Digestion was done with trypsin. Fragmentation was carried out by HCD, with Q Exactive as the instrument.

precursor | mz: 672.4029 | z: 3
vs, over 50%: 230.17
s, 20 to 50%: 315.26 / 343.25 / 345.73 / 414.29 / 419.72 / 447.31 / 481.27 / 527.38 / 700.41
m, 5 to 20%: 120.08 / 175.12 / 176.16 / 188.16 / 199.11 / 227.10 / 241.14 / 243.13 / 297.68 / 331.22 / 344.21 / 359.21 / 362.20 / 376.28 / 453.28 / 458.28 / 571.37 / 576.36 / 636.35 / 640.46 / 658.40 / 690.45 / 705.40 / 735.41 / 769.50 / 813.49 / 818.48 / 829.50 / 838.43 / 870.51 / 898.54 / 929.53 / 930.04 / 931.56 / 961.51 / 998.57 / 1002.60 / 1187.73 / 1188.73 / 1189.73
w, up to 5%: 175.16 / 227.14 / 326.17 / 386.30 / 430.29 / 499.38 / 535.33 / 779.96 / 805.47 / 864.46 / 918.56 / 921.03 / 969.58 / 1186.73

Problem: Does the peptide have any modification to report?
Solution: Yes, this peptide has a TMT 6/10/11-plex tag on the N-terminus and a TMT 6/10/11-plex tag on K13.

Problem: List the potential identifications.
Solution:
1. (tmt)-EVLELGQVLDTGK(tmt)R: firm, 99%

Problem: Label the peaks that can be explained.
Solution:
y1	175.12
y4	690.45
y4^2	345.73
y5	805.47
y6	918.56
y10^2	658.40
b1	359.21
b2	458.28
b3	571.37
b4	700.41
b5	813.49
b6	870.51
b7	998.57
a1	331.22
a2	430.29
intact tag	230.17